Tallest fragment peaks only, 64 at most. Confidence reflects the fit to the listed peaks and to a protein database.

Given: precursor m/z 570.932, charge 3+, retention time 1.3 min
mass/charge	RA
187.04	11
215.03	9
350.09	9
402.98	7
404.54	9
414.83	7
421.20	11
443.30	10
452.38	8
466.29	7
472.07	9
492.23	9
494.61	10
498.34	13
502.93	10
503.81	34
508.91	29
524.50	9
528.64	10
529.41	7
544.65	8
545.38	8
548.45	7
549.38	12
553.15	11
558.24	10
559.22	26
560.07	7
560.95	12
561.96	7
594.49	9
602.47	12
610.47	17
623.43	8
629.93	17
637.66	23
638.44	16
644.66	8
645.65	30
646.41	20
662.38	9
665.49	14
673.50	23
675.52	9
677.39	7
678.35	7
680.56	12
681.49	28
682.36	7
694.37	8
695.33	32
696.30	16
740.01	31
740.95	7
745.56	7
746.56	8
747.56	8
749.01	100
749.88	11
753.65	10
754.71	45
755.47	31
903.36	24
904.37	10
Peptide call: SDFAAM[Dioxidation]LDAHANFLR, good
Mods: dioxidation on M6 | Elemental formula: C74H111N21O24S | Monoisotopic mass: 1709.7832 Da | Share of listed intensity explained: 21% | Cleavages seen: 7 of 14 | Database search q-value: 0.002
Explained peaks:
y(4) 549.38
y(7)^2 414.83
y(9)^2 528.64
y(10)^2 610.47
y(12)^2 681.49
y(13)^2 754.71
y(13)^3 503.81
b(3) 350.09
b(4) 421.20
b(5) 492.23
b(12)-H2O^2 629.93

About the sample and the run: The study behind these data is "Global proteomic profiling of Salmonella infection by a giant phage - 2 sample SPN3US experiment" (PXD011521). Digestion: trypsin. Measurements were performed with LTQ Orbitrap Velos as the instrument. The fragment scans are low resolution (about ±0.5 m/z).